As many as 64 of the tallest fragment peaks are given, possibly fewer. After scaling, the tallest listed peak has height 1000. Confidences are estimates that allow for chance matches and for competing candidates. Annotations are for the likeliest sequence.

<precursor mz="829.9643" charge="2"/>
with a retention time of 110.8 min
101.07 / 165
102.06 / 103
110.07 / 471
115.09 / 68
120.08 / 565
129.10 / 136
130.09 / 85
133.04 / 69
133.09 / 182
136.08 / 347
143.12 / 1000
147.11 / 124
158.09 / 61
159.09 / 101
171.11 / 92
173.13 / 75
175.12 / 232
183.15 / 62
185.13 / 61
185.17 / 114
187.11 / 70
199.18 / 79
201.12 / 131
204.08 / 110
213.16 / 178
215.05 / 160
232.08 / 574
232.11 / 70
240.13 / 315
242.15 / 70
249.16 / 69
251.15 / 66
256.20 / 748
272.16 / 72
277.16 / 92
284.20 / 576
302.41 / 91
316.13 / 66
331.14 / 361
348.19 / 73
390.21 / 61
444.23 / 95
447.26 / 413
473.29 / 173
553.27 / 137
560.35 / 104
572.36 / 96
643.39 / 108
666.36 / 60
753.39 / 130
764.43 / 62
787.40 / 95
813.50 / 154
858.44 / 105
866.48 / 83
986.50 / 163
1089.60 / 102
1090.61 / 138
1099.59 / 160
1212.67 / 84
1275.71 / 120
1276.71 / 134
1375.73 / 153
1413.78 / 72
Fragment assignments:
175.12 y1 +R
787.40 y6
858.44 y7 +A
986.50 y8 +Q
1099.59 y9 +I
1212.67 y10 +L
1375.73 y11 +Y
171.11 b1 +(cam)-I
284.20 b2 +L
447.26 b3 +Y
560.35 b4 +L
158.09 y1-NH3
143.12 a1
256.20 a2
242.15 internal-IQ
249.16 internal-LY-CO
277.16 internal-LY
101.07 immonium Q
110.07 immonium H
120.08 immonium F
136.08 immonium Y
159.09 immonium W
Top candidate: (cam)-ILYLIQAWAHAFR - 0.80
Precursor neutral mass: 1657.914 Da

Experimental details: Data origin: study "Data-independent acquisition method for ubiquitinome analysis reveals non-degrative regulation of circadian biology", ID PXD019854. The sample was sourced from Homo sapiens. Conditions of this sample: strain: U2OS; material: cells; treatment: MG132 (proteasome inhibitor); dose: 10 µM; time: 4 h; medium: DMEM with 10% fetal bovine serum; extract: diGly (K-ε-GG) antibody enrichment; fraction: pool P1. Digestion: trypsin. The peptide ions were fragmented by HCD; the mass spectrometer was Q Exactive.